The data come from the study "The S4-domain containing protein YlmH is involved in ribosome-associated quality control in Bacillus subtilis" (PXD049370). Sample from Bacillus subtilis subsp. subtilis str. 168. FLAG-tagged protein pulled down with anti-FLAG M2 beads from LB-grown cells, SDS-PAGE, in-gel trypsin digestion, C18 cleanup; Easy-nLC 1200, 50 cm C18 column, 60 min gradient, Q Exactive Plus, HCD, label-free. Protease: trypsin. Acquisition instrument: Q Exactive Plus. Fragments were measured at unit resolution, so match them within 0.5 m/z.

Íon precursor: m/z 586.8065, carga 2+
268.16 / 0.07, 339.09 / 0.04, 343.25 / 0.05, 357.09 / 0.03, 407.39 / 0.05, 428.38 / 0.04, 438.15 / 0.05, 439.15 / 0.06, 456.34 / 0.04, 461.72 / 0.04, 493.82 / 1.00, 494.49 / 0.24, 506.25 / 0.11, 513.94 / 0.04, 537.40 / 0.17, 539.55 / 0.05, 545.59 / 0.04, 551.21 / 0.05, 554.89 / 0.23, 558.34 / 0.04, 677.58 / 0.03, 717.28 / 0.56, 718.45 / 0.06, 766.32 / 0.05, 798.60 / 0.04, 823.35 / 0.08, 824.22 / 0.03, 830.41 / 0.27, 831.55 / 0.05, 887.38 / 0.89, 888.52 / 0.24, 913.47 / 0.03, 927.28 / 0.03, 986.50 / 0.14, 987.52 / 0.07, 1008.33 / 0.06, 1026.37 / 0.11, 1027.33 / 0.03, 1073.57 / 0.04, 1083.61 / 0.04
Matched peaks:
m/z 268.16: b3-H2O
m/z 343.25: b4
m/z 438.15: b5-H2O
m/z 456.34: b5
m/z 493.82: y8++
m/z 537.40: y9++
m/z 717.28: y5
m/z 718.45: y5 isotope
m/z 766.32: b7
m/z 830.41: y6
m/z 831.55: y6 isotope
m/z 887.38: y7
m/z 888.52: y7 isotope
m/z 913.47: b8
m/z 986.50: y8
m/z 987.52: y8 isotope
m/z 1026.37: b9
m/z 1027.33: b9 isotope
m/z 1073.57: y9
First choice: VSVGIM[Oxidation]YM[Oxidation]IK 0.99
Theoretical neutral mass: 1171.5981 Da; Cleavages seen: 8 of 9; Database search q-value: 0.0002; Source protein: DNA-directed RNA polymerase subunit beta (rpoB, P37870)